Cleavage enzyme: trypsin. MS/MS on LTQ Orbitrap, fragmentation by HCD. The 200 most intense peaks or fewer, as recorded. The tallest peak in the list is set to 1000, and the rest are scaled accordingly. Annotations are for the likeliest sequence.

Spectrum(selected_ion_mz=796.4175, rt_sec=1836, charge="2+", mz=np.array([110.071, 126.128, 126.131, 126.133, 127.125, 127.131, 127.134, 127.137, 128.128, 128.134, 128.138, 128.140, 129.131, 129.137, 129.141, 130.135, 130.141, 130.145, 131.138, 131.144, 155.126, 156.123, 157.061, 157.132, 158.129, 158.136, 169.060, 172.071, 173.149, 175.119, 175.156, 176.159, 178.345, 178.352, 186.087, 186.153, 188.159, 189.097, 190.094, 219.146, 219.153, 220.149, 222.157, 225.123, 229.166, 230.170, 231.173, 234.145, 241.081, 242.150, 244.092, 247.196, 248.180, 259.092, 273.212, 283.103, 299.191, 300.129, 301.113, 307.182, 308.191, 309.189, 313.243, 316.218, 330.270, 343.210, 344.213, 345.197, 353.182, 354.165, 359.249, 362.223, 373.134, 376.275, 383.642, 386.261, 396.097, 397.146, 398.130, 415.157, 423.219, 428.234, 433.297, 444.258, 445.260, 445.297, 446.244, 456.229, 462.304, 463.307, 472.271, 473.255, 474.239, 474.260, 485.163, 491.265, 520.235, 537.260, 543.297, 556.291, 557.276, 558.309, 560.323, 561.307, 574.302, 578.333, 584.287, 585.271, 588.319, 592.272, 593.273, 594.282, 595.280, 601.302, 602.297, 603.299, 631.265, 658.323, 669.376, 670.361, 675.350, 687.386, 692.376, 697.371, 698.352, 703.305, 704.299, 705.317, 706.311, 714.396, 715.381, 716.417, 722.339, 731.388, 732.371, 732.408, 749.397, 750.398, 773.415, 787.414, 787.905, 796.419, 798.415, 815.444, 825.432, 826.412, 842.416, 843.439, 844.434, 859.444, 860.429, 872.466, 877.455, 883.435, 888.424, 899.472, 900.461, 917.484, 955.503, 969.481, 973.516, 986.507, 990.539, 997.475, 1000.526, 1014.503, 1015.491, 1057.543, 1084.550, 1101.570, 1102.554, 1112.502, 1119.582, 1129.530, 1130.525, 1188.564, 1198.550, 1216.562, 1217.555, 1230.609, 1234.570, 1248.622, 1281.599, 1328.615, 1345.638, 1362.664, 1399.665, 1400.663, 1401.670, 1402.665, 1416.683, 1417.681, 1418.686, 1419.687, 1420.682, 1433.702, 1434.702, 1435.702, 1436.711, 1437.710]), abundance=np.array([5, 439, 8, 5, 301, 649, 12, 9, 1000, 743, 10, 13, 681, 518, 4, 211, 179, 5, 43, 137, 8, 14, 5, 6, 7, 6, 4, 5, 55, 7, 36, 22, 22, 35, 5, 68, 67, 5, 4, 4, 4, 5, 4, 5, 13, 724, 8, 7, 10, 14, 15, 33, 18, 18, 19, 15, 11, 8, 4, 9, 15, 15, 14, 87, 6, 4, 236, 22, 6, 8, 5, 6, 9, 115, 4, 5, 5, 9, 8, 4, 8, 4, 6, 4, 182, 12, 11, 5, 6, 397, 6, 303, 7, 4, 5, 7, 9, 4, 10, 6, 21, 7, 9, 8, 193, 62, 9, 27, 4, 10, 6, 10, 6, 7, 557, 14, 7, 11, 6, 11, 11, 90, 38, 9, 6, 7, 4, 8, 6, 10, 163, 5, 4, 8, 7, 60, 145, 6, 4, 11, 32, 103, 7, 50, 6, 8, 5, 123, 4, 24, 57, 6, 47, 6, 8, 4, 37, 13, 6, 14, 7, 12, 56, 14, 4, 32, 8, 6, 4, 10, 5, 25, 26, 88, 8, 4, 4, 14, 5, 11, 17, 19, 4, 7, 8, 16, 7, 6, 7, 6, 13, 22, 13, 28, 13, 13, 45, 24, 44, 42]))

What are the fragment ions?
376.275 -> y_1, 463.307 -> y_2, 578.333 -> y_3, 692.376 -> y_4, 749.397 -> y_5, 877.455 -> y_6, 990.539 -> y_7, 1119.582 -> y_8, 1248.622 -> y_9, 344.213 -> b_1, 473.255 -> b_2, 602.297 -> b_3, 715.381 -> b_4, 843.439 -> b_5, 900.461 -> b_6, 1014.503 -> b_7, 1129.530 -> b_8, 1216.562 -> b_9, 359.249 -> y_1-NH3, 445.297 -> y_2-H2O, 560.323 -> y_3-H2O, 561.307 -> y_3-NH3, 675.350 -> y_4-NH3, 731.388 -> y_5-H2O, 732.371 -> y_5-NH3, 859.444 -> y_6-H2O, 860.429 -> y_6-NH3, 973.516 -> y_7-NH3, 1101.570 -> y_8-H2O, 1102.554 -> y_8-NH3, 1230.609 -> y_9-H2O, 456.229 -> b_2-NH3, 584.287 -> b_3-H2O, 585.271 -> b_3-NH3, 697.371 -> b_4-H2O, 698.352 -> b_4-NH3, 825.432 -> b_5-H2O, 826.412 -> b_5-NH3, 883.435 -> b_6-NH3, 997.475 -> b_7-NH3, 1112.502 -> b_8-NH3, 1198.550 -> b_9-H2O, 316.218 -> a_1, 445.260 -> a_2, 574.302 -> a_3, 687.386 -> a_4, 815.444 -> a_5, 872.466 -> a_6, 986.507 -> a_7, 1188.564 -> a_9, 787.414 -> prec-H2O^2, 787.905 -> prec-NH3^2, 796.419 -> prec^2, 172.071 -> int(GN), 186.087 -> int(QG), 241.081 -> int(EE-H2O), 242.150 -> int(LQ), 259.092 -> int(EE), 300.129 -> int(QGN), 415.157 -> int(QGND), 230.170 -> intact tag, 126.128 -> tag reporter, 126.131 -> tag reporter, 126.133 -> tag reporter, 127.125 -> tag reporter, 127.131 -> tag reporter, 127.134 -> tag reporter, 127.137 -> tag reporter, 128.128 -> tag reporter, 128.134 -> tag reporter, 128.138 -> tag reporter, 128.140 -> tag reporter, 129.131 -> tag reporter, 129.137 -> tag reporter, 129.141 -> tag reporter, 130.135 -> tag reporter, 130.141 -> tag reporter, 130.145 -> tag reporter, 131.138 -> tag reporter, 131.144 -> tag reporter, 231.173 -> intact tag+i, 474.260 -> b_2+i, 603.299 -> b_3+i, 750.398 -> y_5+i, 1130.525 -> b_8+i, 1217.555 -> b_9+i

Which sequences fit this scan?
(tmt)-NEELQGNDSK(tmt)
Estimated probability: 0.99
Other possibilities: none

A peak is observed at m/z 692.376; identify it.
Identity of m/z 692.376: y_4 - the last 4 residues (NDSK), charge 1+.

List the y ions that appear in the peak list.
y1, y2, y3, y4, y5, y6, y7, y8 and y9.

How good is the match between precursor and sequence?
That is an error of -3.2 ppm, since the calculated m/z is 796.4200.